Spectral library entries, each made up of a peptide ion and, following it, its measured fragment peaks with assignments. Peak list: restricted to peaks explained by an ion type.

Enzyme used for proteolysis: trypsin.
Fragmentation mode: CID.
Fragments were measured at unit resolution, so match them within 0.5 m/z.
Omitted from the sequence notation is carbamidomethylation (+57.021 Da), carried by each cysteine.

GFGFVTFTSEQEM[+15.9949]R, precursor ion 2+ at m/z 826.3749
Masse 1144.16 Int. 999 "y9"
Masse 896.08 Int. 854 "y7"
Masse 795.07 Int. 765 "y6"
Masse 1145.15 Int. 709 "y9 isotope"
Masse 817.22 Int. 631 "precursor-H2O 2+"
Masse 1043.16 Int. 513 "y8"
Masse 796.04 Int. 481 "y6 isotope"
Masse 897.00 Int. 377 "y7 isotope"
Masse 1044.13 Int. 356 "y8 isotope"
Masse 579.09 Int. 347 "y4"
Masse 755.89 Int. 268 "b7"
Masse 508.07 Int. 265 "b5"
Masse 609.08 Int. 257 "b6"
Masse 708.12 Int. 254 "y5"
Masse 1243.09 Int. 247 "y10"
Masse 591.01 Int. 242 "b6-H2O"
Masse 1244.17 Int. 236 "y10 isotope"
Confidence: secure, 99%

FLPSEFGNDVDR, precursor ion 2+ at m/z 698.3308
Masse 568.08 Int. 999 "y10 2+"
Masse 1135.16 Int. 102 "y10"
Masse 1136.15 Int. 71 "y10 isotope"
Masse 822.08 Int. 52 "y7"
Masse 675.05 Int. 40 "y6"
Masse 574.12 Int. 28 "b5"
Masse 261.03 Int. 27 "b2"
Masse 823.09 Int. 27 "y7 isotope"
Masse 721.07 Int. 27 "b6"
Masse 676.05 Int. 22 "y6 isotope"
Masse 722.08 Int. 10 "b6 isotope"
Masse 575.07 Int. 10 "b5 isotope"
Confidence: secure, 99%

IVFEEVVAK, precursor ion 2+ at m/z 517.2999
Masse 821.13 Int. 999 "y7"
Masse 822.15 Int. 571 "y7 isotope"
Masse 213.04 Int. 297 "b2"
Masse 185.07 Int. 227 "a2"
Masse 411.25 Int. 136 "y7 2+"
Masse 674.10 Int. 80 "y6"
Masse 508.19 Int. 73 "precursor-H2O 2+"
Masse 545.20 Int. 36 "y5"
Masse 489.19 Int. 33 "b4"
Masse 218.03 Int. 32 "y2"
Masse 360.07 Int. 28 "b3"
Masse 618.11 Int. 24 "b5"
Masse 675.07 Int. 24 "y6 isotope"
Confidence: secure, 99%

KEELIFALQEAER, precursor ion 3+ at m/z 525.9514
Masse 632.02 Int. 999 "y5"
Masse 472.59 Int. 824 "b8 2+"
Masse 504.08 Int. 824 "y4"
Masse 482.21 Int. 613 "y8 2+"
Masse 375.02 Int. 581 "y3"
Masse 636.64 Int. 488 "b11 2+"
Masse 416.07 Int. 469 "b7 2+"
Masse 601.07 Int. 436 "b10 2+"
Masse 536.67 Int. 320 "b9 2+"
Masse 633.14 Int. 306 "y5 isotope"
Masse 373.17 Int. 303 "y6 2+"
Masse 701.26 Int. 277 "b12 2+"
Masse 316.66 Int. 229 "y5 2+"
Masse 304.05 Int. 218 "y2"
Confidence: secure, 99%